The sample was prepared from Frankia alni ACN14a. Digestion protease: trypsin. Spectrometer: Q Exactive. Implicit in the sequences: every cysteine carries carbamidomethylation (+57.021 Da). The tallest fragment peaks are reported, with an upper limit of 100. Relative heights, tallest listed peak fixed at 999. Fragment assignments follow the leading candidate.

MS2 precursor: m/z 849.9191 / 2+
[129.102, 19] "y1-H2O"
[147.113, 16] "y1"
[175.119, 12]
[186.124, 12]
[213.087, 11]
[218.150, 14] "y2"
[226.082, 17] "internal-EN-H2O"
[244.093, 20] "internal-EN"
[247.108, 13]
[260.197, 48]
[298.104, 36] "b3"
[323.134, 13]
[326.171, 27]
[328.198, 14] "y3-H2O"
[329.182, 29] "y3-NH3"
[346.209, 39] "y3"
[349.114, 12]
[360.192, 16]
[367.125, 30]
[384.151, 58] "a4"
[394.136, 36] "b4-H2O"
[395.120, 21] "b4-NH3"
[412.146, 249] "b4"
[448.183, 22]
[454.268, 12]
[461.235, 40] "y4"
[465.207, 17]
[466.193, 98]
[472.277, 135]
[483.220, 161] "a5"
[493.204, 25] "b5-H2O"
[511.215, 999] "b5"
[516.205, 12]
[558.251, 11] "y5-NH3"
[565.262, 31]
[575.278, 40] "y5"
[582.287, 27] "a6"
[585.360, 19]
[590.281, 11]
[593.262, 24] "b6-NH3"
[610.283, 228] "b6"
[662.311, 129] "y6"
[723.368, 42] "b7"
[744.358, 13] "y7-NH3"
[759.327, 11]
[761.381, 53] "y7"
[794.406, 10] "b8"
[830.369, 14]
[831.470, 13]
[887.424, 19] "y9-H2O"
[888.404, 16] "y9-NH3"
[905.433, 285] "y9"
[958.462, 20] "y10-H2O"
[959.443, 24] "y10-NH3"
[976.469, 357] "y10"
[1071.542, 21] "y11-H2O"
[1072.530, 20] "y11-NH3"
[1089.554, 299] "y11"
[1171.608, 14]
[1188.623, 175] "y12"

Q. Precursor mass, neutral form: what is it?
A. Computed: 1697.824 Da. Method: (m/z − 1.00728) × 2.

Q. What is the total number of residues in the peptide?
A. It contains 17 residues.

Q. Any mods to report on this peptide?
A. Yes: cyclisation to pyroglutamate on the N-terminus.

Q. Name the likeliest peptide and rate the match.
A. [-17.0265]-QGENVVIAGSVSNDQAK
ID confidence: 0.99
Next best: none found

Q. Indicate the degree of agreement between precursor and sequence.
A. With a calculated m/z of 849.9183, the error comes to +0.9 ppm.

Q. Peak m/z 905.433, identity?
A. Identity of m/z 905.433: y9 - the last 9 residues (GSVSNDQAK), charge 1+.

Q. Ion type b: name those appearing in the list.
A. b3, b4, b5, b6, b7 and b8.

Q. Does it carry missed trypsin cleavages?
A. None present.